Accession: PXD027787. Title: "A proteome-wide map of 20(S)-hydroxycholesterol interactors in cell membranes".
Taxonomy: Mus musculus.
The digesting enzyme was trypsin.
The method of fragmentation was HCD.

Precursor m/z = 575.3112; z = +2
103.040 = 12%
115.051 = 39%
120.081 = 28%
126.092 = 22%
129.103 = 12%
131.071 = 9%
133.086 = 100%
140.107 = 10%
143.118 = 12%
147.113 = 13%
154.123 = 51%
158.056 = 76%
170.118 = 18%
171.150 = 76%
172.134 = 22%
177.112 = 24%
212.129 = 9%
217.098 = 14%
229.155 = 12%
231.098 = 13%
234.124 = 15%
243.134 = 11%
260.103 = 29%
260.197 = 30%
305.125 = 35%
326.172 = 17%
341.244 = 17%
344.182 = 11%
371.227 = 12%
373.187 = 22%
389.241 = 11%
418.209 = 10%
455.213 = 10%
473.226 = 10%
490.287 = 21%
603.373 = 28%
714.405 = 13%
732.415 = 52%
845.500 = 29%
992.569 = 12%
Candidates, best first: {"(+43.01)-NFLELTELK": "90%"}
Mods: carbamylation on the N-terminus | Calculated monoisotopic mass: 1148.6077 Da | Protein: V-type proton ATPase 116 kDa subunit a 1 (Atp6v0a1, Q9Z1G4)
Annotation:
imm. F	120.081
y1-H2O	129.103
y1	147.113
b1	158.056
y2	260.197
b2	305.125
int ELT-H2O	326.172
int ELT	344.182
y3-H2O	371.227
y3	389.241
b3	418.209
int ELTE	473.226
y4	490.287
y5	603.373
y6-H2O	714.405
y6	732.415
y7	845.500
y8	992.569